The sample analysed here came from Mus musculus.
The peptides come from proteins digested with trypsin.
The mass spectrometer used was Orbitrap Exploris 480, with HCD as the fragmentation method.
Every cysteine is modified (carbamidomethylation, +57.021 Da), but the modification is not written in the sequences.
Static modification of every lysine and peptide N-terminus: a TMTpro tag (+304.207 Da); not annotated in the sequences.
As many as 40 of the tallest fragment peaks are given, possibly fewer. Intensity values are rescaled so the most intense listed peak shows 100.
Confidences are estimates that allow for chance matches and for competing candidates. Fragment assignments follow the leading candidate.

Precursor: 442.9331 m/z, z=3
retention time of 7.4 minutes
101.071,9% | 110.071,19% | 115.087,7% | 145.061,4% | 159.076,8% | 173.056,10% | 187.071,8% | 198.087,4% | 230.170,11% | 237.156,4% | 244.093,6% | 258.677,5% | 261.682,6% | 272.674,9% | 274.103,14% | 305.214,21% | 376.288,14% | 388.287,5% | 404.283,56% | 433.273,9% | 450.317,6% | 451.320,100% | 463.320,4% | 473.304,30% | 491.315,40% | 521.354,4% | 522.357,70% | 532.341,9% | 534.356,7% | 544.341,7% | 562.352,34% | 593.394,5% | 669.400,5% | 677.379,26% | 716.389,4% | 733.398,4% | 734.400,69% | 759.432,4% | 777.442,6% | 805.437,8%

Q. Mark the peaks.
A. y1+ (451.320), y2+ (522.357), y2++ (261.682), y3+ (593.394), b1+ (404.283), b2+ (491.315), b3+ (562.352), b4+ (677.379), b5+ (734.400), b6+ (805.437), b2-H2O+ (473.304), b3-H2O+ (544.341), b5-H2O+ (716.389), a1+ (376.288), a2+ (463.320), a3+ (534.356), a6+ (777.442), DG-CO internal (145.061), SA internal (159.076), DG internal (173.056), AD internal (187.071), ADG internal (244.093), SAD internal (274.103), tag ion (305.214)

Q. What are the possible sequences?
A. VSADGAAK (0.99)